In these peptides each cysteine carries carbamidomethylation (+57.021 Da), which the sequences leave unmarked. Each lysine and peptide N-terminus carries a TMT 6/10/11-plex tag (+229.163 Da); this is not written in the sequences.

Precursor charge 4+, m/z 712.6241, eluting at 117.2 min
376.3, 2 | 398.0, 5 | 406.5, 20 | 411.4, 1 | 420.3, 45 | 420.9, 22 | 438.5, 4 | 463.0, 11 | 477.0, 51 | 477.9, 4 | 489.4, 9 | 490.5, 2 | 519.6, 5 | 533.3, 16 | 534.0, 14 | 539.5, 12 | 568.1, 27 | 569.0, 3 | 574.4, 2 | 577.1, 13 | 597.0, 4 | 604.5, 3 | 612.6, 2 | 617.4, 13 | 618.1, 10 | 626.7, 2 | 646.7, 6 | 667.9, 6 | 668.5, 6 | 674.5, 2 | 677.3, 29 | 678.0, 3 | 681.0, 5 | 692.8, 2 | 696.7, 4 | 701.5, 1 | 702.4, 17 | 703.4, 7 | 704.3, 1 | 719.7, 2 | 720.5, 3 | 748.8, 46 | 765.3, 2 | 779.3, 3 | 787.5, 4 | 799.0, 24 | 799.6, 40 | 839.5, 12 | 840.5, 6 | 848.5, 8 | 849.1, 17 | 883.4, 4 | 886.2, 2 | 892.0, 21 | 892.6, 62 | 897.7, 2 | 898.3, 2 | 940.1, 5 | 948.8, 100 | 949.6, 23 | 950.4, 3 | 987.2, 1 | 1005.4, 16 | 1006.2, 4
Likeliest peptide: PCSQHIISVTGFVDSDRDDLK, 0.99
Mods: only the fixed ones; Molecular formula: C117[13C]8H201N31[15N]2O40S; Calculated mass: 2846.4638 Da; Precursor error: +1.2 ppm; Share of listed intensity explained: 56%; Bond coverage: 13 of 20; Source protein: PAX-interacting protein 1 (PAXIP1, Q6ZW49); Organism: Homo sapiens; Neutral mass: 2846.467 Da
Annotated peaks:
y15^2+: 948.8
b6^2+: 477.0
y11^2+: 748.8
b5^2+: 420.3
b10^2+: 677.3
y12^2+: 799.0
y14^2+: 892.0
b4: 702.4
b7^2+ or y12^3+: 533.3
y16^2+: 1005.4
b8^2+: 577.1
y7^2+: 539.5
b5: 839.5
y2: 489.4
y13^2+: 848.5
b4 iso1: 703.4
b5 iso1: 840.5
y8^2+: 597.0
y5^2+: 438.5
y3: 604.5
b12^2+: 779.3
b14^2+: 886.2
y2 iso1: 490.5

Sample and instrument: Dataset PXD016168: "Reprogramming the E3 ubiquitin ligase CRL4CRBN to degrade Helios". Taxonomy: Homo sapiens. Recorded for this sample: run type: fraction series; strain: Jurkat; material: cells; health: T-cell acute lymphoblastic leukemia cell line; time: 4 hours; tmt channels: vehicle (DMSO) x3, ALV1 1 µM, ALV2 1 µM; fraction: 24. Enzyme used for proteolysis: trypsin. Acquired on Orbitrap Fusion Lumos with CID. Low-resolution MS/MS; allow 0.5 m/z on fragment masses.